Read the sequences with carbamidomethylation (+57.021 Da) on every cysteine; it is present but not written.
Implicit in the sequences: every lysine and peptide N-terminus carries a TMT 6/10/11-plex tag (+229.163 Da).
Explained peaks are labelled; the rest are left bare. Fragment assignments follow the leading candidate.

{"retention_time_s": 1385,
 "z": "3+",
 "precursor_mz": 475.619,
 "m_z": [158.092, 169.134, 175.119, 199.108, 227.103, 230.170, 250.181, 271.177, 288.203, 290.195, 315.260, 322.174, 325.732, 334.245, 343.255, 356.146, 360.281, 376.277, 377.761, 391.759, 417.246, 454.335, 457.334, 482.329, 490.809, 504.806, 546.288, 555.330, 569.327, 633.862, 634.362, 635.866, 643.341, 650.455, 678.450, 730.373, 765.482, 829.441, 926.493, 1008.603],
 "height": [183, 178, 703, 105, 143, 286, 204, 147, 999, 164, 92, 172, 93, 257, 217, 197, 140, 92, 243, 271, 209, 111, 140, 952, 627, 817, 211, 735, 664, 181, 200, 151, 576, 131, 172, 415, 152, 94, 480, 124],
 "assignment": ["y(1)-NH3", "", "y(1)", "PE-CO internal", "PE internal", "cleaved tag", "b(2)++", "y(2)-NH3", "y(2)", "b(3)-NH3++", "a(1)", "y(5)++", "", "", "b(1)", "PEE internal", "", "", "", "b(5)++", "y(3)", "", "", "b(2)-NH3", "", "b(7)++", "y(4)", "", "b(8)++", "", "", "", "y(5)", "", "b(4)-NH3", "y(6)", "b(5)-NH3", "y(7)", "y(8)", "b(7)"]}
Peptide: LRPVSPEEIR (almost certain)
PTMs: only the fixed ones | Elemental formula: C60[13C]4H110N17[15N]O18 | Bonds covered: 9 of 9 | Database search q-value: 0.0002 | Residues the ladder does not order: none

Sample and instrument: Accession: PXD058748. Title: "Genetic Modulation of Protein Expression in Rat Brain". The sample was prepared from Rattus norvegicus. Recorded for this sample: material: whole brain. Digestion: trypsin. Fragment spectra were generated by HCD and measured on Orbitrap Fusion.